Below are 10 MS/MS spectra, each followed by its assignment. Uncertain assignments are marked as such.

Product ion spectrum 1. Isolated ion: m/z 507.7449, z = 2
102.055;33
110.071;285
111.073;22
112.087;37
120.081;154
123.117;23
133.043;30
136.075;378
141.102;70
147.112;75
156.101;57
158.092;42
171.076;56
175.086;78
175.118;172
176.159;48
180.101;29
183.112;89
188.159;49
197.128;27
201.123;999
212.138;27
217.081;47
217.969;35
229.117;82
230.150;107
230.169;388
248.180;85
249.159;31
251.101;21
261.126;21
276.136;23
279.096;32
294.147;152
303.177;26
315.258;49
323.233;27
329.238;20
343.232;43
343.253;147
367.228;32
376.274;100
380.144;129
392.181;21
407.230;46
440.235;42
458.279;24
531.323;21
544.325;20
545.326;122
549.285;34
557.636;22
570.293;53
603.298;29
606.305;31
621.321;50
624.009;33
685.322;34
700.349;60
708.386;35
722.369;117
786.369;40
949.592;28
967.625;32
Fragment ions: no assignments
Best candidate: no peptide assigned

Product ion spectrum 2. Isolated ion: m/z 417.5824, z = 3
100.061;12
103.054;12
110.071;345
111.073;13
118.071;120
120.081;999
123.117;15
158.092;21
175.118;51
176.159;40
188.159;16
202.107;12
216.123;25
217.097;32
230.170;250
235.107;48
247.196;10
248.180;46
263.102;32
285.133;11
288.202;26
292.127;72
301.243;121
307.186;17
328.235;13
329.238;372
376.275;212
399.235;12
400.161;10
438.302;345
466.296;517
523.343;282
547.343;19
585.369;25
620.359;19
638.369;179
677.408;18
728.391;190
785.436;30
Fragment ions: no assignments
Best candidate: unknown

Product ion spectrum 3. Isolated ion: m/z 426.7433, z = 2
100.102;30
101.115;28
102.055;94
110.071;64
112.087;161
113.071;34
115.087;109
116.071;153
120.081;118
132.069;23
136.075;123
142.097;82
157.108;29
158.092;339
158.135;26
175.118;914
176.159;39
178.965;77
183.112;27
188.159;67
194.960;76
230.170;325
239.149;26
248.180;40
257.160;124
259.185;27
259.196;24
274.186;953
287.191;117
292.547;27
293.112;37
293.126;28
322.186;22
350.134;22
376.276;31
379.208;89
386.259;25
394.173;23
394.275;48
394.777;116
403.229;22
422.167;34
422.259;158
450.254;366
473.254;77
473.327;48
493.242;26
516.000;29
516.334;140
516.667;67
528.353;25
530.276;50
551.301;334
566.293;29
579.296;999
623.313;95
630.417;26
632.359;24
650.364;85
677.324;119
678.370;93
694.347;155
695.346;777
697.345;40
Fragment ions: no assignments
Best candidate: not identified

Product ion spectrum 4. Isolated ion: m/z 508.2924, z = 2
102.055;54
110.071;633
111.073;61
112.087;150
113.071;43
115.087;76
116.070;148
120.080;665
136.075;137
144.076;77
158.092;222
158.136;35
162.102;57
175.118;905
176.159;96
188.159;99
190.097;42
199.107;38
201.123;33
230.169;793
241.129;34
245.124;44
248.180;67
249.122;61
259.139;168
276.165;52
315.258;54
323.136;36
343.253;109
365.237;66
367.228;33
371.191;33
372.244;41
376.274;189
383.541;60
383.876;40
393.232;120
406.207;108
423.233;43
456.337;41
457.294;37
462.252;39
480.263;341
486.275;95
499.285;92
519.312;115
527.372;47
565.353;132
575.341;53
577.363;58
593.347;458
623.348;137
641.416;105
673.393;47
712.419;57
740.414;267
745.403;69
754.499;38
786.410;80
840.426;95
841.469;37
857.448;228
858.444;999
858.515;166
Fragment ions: no assignments
Best candidate: unknown

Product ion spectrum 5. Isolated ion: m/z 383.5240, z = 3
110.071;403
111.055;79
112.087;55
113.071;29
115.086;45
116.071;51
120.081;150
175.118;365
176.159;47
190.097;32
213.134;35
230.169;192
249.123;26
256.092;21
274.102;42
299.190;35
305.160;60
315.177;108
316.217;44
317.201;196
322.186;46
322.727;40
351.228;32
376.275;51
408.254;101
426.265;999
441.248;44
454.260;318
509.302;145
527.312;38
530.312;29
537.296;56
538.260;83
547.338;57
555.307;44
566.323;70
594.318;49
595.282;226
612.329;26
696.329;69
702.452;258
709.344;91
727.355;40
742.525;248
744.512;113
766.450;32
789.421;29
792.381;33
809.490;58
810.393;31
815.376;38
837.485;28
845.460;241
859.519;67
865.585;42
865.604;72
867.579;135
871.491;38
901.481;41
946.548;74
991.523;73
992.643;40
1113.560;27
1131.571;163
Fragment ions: no assignments
Best candidate: no confident match

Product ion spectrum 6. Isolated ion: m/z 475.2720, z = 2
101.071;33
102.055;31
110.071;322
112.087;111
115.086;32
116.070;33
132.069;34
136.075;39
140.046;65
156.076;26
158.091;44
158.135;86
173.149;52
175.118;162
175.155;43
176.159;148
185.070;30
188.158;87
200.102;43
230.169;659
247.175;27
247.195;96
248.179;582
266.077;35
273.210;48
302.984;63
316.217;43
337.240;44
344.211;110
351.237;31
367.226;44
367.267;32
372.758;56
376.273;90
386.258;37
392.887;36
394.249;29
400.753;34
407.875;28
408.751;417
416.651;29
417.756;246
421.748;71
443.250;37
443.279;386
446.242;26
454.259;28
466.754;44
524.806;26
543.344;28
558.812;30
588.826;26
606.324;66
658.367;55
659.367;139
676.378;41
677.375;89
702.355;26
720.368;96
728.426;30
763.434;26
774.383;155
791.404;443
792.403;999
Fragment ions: no assignments
Best candidate: unknown

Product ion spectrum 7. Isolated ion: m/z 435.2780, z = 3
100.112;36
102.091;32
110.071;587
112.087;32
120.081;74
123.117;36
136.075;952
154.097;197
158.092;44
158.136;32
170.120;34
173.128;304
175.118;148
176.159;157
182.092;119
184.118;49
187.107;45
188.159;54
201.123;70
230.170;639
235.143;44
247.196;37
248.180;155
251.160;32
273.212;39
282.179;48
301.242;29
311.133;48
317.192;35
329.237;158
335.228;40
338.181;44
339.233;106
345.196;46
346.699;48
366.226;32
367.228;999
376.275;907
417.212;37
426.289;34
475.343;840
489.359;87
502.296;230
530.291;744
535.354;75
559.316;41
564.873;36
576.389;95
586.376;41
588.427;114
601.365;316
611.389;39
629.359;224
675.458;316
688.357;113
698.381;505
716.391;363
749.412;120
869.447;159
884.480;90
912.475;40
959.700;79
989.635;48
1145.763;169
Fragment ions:
- y1, 376.275
- y2, 475.343
- y3, 588.427
- y4, 675.458
- b1, 367.228
- b1++, 184.118
- b2, 530.291
- b3, 629.359
- b4, 716.391
- b4-H2O, 698.381
- a1, 339.233
- a2, 502.296
- a3, 601.365
- int. SI-CO, 173.128
- int. VS, 187.107
- int. SI, 201.123
- Imm-H, 110.071
- Imm-Y, 136.075
- whole tag, 230.170
Best candidate: [+229.1629]-HYVSIVK[+229.1629]
ID confidence: highly likely

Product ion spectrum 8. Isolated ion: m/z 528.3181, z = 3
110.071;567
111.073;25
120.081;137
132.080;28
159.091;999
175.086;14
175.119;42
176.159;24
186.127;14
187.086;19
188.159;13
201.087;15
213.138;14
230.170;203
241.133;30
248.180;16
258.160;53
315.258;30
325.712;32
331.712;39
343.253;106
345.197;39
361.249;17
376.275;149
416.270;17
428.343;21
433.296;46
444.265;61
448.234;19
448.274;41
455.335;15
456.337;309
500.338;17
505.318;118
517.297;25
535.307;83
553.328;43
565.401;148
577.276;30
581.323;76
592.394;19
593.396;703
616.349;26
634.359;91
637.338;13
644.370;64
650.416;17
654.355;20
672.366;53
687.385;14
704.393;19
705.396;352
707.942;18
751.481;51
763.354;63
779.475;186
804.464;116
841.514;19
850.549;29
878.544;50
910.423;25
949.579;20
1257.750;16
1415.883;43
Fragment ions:
- y1, 376.275
- y2, 505.318
- y3, 634.359
- y4, 705.396
- y5, 804.464
- b1, 343.253
- b2, 456.337
- b3, 593.396
- b4, 779.475
- b5, 878.544
- b6, 949.579
- y3-H2O, 616.349
- y4-H2O, 687.385
- a1, 315.258
- a2, 428.343
- a3, 565.401
- a4, 751.481
- a5, 850.549
- int. AE, 201.087
- Imm-H, 110.071
- Imm-W, 159.091
- whole tag, 230.170
Best candidate: [+229.1629]-LLHWVAEEK[+229.1629]
ID confidence: almost certain

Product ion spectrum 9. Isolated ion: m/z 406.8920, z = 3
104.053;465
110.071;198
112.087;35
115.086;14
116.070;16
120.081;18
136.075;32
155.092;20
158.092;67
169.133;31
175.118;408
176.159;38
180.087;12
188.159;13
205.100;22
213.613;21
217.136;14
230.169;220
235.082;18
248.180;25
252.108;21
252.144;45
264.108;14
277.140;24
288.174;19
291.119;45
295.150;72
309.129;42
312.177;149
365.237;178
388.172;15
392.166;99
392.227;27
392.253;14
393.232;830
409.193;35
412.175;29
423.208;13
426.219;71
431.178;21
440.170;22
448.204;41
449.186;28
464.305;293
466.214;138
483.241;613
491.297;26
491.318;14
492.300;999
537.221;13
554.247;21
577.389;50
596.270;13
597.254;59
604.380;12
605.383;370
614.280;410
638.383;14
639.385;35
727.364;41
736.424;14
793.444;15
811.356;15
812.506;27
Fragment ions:
- y1, 175.118
- y2, 312.177
- y3, 426.219
- y3++, 213.613
- y4, 483.241
- y5, 614.280
- y6, 727.364
- b1, 393.232
- b2, 492.300
- b3, 605.383
- b4, 736.424
- b5, 793.444
- y1-NH3, 158.092
- y2-NH3, 295.150
- y3-NH3, 409.193
- y3-NH3++, 205.100
- y4-NH3, 466.214
- y5-NH3, 597.254
- a1, 365.237
- a2, 464.305
- a3, 577.389
- int. NH, 252.108
- int. GNH, 309.129
- int. MGNH, 440.170
- Imm-M, 104.053
- Imm-H, 110.071
- Imm-R-NH3, 112.087
- Imm-Y, 136.075
- whole tag, 230.169
Best candidate: [+229.1629]-YVLMGNHR
ID confidence: almost certain

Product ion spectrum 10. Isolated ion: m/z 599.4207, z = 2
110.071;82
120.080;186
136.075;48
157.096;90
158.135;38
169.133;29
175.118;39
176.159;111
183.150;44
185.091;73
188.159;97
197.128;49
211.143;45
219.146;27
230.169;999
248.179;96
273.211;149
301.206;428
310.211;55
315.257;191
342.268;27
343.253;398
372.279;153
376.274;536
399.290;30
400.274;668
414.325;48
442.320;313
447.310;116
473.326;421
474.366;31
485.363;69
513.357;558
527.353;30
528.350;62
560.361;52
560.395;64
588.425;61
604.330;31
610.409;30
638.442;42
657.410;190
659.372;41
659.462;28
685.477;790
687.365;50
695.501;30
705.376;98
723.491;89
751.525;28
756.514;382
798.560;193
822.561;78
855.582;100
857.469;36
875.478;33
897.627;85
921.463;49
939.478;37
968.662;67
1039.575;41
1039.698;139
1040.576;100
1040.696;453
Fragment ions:
- y1, 376.274
- y3, 588.425
- y4, 685.477
- y5, 798.560
- y6, 897.627
- b1, 301.206
- b2, 400.274
- b3, 513.357
- b4, 610.409
- b5, 723.491
- b6, 822.561
- a1, 273.211
- a2, 372.279
- a3, 485.363
- a5, 695.501
- int. VLP, 310.211
- whole tag, 230.169
Best candidate: [+229.1629]-AVLPIVK[+229.1629]
ID confidence: more likely than not
Alternative assignments: [+229.1629]-AVLPLVK[+229.1629], less likely

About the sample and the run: Species of origin: Nematostella vectensis. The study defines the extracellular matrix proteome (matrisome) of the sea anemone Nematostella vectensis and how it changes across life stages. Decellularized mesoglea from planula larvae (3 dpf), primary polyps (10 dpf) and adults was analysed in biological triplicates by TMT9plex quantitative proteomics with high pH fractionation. Proteolytic enzyme: trypsin. The data come from Q Exactive.